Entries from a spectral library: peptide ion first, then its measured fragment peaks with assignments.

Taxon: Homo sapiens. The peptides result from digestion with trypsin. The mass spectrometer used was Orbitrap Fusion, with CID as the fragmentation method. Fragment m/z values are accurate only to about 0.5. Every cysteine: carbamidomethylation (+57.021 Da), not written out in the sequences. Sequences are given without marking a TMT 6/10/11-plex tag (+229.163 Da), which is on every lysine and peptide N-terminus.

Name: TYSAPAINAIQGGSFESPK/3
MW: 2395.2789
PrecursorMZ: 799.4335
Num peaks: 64
248.1 9
376.2 12 y1
473.4 100 y2
474.3 13 y2 13C
560.2 82 y3 or b9++
561.3 10
616.4 28 b10++
646.1 10
652.3 22 b4
676.1 12
676.8 17
689.5 27 y4
690.5 11 y4 13C
698.7 9
709.0 22 b12++
726.2 21
729.1 15
737.6 37 b13++
741.3 13
742.5 10
745.8 8
747.4 8
754.4 14
757.1 20
761.0 9
764.5 17
767.4 31
768.5 9
772.4 54
773.2 14
781.3 33 b14++
785.2 14
785.8 15
787.6 36
788.2 15
790.4 22
818.5 15 y5-H2O
819.5 9 y5-H2O 13C
837.8 18
845.8 39 b15-H2O++
866.2 9
878.5 9
897.4 9
898.6 13
910.7 10
919.1 23 b16++
923.5 10 y6
924.7 8
933.5 16 b7
934.7 19
948.7 18
952.9 17
953.7 58 b17-H2O++
954.5 22
962.7 83 b17++
963.5 11
964.3 9
1027.9 12
1037.7 8 y8
1043.8 15
1120.4 8
1231.8 17 b10
1350.8 19
1359.8 8 b11
Reliability: 0.99